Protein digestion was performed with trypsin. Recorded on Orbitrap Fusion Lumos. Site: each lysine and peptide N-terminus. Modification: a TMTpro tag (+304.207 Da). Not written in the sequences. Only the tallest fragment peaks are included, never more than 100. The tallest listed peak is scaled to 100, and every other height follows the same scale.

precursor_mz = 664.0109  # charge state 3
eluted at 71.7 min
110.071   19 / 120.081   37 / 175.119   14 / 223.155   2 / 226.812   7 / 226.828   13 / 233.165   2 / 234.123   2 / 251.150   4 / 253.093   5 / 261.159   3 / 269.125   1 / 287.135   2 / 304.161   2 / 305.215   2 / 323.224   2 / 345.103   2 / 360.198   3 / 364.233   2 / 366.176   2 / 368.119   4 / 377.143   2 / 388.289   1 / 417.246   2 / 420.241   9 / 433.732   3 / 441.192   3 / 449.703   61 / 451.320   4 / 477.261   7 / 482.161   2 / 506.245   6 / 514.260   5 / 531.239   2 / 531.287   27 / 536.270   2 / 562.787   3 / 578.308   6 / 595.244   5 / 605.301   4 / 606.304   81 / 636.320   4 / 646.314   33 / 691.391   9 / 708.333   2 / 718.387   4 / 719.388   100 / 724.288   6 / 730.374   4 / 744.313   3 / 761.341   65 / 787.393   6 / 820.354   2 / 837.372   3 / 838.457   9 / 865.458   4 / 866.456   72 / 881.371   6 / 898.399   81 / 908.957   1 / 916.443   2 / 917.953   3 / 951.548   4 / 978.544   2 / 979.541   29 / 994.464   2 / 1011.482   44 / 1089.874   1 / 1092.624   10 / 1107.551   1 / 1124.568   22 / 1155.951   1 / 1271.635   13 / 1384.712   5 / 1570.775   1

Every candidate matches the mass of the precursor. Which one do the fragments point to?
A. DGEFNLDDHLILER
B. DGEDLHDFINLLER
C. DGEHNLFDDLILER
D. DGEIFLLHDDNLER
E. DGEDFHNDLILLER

DGEIFLLHDDNLER, choice D. Matching the b and y ions to the spectrum gives 9 for A, 9 for B, 9 for C, 25 for D and 9 for E.

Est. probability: 99%
What each peak is: 719.39 (b4), 606.30 (b3), 898.40 (y7), 866.46 (b5), 761.34 (y6), 449.70 (y7²⁺), 1011.48 (y8), 120.08 (Imm-F), 646.31 (y5), 979.54 (b6), 531.29 (y4), 1124.57 (y9), 110.07 (Imm-H), 175.12 (y1), 1271.64 (y10), 1092.62 (b7), 838.46 (a5), 691.39 (a4), 420.24 (b1), 477.26 (b2), 506.25 (y8²⁺), 578.31 (a3), 787.39 (b11²⁺), 881.37 (y7-NH3), 253.09 (internal HD), 1384.71 (y11), 514.26 (y4-NH3), 951.55 (a6), 636.32 (y10²⁺), 368.12 (internal HDD), 251.15 (internal LH), 730.37 (b10²⁺), 562.79 (y9²⁺), 744.31 (y6-NH3), 261.16 (internal IF), 441.19 (y7-NH3²⁺), 417.25 (y3), 233.17 (internal IF-CO), 994.46 (y8-NH3), 482.16 (internal HDDN), 287.14 (y2-NH3), 223.16 (internal LH-CO), 364.23 (internal LLH), 345.10 (internal DDN), 305.22 (intact tag), 304.16 (y2), 366.18 (internal LHD), 1570.78 (y13), 1107.55 (y9-NH3)